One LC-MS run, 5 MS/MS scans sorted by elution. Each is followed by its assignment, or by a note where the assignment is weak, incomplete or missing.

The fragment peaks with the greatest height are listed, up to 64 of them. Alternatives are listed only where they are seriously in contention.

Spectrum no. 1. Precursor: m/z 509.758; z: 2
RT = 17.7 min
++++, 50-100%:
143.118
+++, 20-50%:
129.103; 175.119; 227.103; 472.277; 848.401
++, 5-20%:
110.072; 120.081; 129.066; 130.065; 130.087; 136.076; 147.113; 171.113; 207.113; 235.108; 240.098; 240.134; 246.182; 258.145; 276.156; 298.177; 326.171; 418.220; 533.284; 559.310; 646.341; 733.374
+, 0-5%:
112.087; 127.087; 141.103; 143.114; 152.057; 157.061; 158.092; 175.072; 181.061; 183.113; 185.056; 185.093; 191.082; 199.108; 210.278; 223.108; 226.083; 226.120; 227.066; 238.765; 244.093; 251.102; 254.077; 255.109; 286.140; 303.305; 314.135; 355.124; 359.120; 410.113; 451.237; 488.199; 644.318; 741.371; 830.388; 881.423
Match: GIDSSSPEVK - very high, 99%
What each peak is: 147.113 y1; 246.182 y2; 472.277 y4; 559.310 y5; 646.341 y6; 733.374 y7; 848.401 y8; 171.113 b2; 286.140 b3; 129.103 y1-H2O; 130.087 y1-NH3; 830.388 y8-H2O; 143.118 a2; 258.145 a3; 157.061 int(SS-H2O); 175.072 int(SS); 185.093 int(SP); 199.108 int(PE-CO); 227.103 int(PE); 314.135 int(SPE); 326.171 int(PEV)

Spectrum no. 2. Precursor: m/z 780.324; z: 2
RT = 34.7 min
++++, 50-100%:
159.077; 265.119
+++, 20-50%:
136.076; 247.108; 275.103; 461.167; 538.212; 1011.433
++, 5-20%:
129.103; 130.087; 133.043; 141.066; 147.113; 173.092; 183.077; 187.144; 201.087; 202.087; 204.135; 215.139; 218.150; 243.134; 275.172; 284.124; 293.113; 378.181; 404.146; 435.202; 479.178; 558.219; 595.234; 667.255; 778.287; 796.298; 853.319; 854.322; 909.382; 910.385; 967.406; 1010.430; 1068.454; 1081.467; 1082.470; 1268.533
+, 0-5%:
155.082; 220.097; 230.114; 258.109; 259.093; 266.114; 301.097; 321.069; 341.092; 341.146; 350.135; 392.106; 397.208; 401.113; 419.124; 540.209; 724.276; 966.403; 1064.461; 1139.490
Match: EYE[Carbamidomethyl]ATLEEC[Carbamidomethyl]C[Carbamidomethyl]AK - moderate, 75%
What each peak is: 147.113 y1; 218.150 y2; 378.181 y3; 538.212 y4; 667.255 y5; 796.298 y6; 909.382 y7; 1010.430 y8; 1081.467 y9; 293.113 b2; 479.178 b3; 129.103 y1-H2O; 130.087 y1-NH3; 778.287 y6-H2O; 275.103 b2-H2O; 461.167 b3-H2O; 265.119 a2; 392.106 int(C[Carbamidomethyl]C[Carbamidomethyl]A); 401.113 int(EEC[Carbamidomethyl]-H2O); 419.124 int(EEC[Carbamidomethyl]); 133.043 immonium C(cam); 136.076 immonium Y

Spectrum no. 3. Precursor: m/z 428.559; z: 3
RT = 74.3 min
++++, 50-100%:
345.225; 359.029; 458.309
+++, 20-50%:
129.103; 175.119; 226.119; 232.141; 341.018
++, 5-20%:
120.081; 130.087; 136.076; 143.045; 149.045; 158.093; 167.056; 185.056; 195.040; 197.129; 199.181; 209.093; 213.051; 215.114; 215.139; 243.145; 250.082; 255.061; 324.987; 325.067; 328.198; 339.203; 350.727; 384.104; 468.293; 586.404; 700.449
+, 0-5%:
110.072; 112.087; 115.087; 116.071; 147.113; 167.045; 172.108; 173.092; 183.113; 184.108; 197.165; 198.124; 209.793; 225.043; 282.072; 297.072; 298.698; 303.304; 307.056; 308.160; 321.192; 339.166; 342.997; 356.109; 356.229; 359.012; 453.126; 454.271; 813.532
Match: N[Ammonia-loss]DEELNKLLGR - moderate, 75%
What each peak is: 175.119 y1; 232.141 y2; 345.225 y3; 458.309 y4; 586.404 y5; 700.449 y6; 350.727 y6 2+; 813.532 y7; 213.051 b2; 158.093 y1-NH3; 215.114 y2-NH3; 328.198 y3-NH3; 195.040 b2-H2O; 325.067 b3-NH3; 453.126 b4-H2O; 185.056 a2; 243.145 int(NK); 356.229 int(LNK); 112.087 immonium R-NH3

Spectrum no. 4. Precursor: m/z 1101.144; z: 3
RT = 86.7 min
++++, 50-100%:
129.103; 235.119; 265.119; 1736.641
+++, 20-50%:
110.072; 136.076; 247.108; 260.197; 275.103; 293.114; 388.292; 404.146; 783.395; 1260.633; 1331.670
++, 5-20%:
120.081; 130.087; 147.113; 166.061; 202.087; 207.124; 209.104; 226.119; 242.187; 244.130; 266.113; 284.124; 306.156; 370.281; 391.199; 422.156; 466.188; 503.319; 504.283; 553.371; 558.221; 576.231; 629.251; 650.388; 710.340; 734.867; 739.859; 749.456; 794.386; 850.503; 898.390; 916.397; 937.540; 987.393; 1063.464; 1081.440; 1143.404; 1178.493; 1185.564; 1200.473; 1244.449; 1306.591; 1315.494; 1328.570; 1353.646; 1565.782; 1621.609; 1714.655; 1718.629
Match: EYEATLEEC[Carbamidomethyl]C[Carbamidomethyl]AKDDPHAC[Carbamidomethyl]YSTVFDKLK with a sodium ion in place of a proton (+21.982 Da) (unlocalised) - high, 90%
What each peak is: 147.113 y1; 260.197 y2; 388.292 y3; 503.319 y4; 650.388 y5; 749.456 y6; 850.503 y7; 937.540 y8; 1260.633 y10; 1331.670 y11; 734.867 y12 2+; 1565.782 y13; 783.395 y13 2+; 293.114 b2; 422.156 b3; 987.393 b8; 1621.609 b13; 1736.641 b14; 129.103 y1-H2O; 130.087 y1-NH3; 242.187 y2-H2O; 370.281 y3-H2O; 275.103 b2-H2O; 404.146 b3-H2O; 576.231 b5-H2O; 1718.629 b14-H2O; 265.119 a2; 207.124 int(PH-CO); 209.104 int(HA); 235.119 int(PH); 244.130 int(KD); 306.156 int(PHA); 391.199 int(FDK); 466.188 int(PHAC[Carbamidomethyl]); 504.283 int(FDKL); 629.251 int(PHAC[Carbamidomethyl]Y); 110.072 immonium H; 120.081 immonium F; 136.076 immonium Y

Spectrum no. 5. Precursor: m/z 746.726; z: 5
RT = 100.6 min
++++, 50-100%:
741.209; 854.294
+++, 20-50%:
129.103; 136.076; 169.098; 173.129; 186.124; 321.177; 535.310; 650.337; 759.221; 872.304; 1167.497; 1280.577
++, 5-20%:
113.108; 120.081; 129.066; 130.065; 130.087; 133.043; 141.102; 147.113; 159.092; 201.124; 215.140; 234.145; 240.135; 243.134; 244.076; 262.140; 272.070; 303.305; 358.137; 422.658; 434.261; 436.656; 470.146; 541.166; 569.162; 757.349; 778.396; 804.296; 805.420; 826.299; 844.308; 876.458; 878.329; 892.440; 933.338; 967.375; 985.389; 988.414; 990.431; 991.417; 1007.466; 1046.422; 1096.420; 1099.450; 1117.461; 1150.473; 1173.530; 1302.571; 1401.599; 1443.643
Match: no reliable match

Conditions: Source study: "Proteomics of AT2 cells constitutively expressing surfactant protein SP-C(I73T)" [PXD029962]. This sample is of Mus musculus origin. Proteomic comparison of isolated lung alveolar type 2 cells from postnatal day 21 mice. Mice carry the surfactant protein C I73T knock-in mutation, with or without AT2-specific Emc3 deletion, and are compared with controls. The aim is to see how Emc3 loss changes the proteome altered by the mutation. Recorded for this sample: strain: C57BL/6J; material: isolated lung alveolar type 2 cells; genotype: Sftpc I73T knock-in with Emc3 deletion in AT2 cells (I73T/CreERT;Emc3 flox/flox). Digestion: trypsin. Recorded with HCD fragmentation (instrument: Q Exactive HF).